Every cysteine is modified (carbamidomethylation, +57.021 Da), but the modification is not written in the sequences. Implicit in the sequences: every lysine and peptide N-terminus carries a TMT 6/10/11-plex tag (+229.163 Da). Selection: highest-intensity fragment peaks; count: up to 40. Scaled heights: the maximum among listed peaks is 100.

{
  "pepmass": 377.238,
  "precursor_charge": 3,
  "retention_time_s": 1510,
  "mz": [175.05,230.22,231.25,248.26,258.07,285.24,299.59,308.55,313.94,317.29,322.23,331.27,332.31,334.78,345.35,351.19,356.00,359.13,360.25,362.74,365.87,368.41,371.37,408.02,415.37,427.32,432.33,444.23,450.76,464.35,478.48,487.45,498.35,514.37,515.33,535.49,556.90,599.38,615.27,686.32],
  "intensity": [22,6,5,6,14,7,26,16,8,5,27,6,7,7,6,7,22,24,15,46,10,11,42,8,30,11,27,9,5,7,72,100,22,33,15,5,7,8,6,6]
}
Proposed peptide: ANVTAIRR
Confidence in the match: very strong
Other possibilities: -
Modified residues: only the fixed ones | Molecular formula: C45[13C]4H89N16[15N]O13 | Explained intensity: 43% | Protein: T-complex protein 1 subunit gamma (Cct3, P80318) | Residues: 307-314 | Species: Mus musculus
Assignments:
478.48  b7++
371.37  precursor-H2O+++
514.37  b3
415.37  y7++ or b2
175.05  y1
498.35  y4-NH3
308.55  y5++ or b4++
258.07  y4++
427.32  y3-NH3
444.23  y3
599.38  y5-NH3
334.78  b5-H2O++
615.27  b4
331.27  y2
686.32  b5

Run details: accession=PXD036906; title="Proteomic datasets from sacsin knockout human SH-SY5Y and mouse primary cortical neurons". Sample origin: Mus musculus. Peptides were generated by digestion with trypsin. Fragmentation type: CID. Fragments were measured at unit resolution, so match them within 0.5 m/z.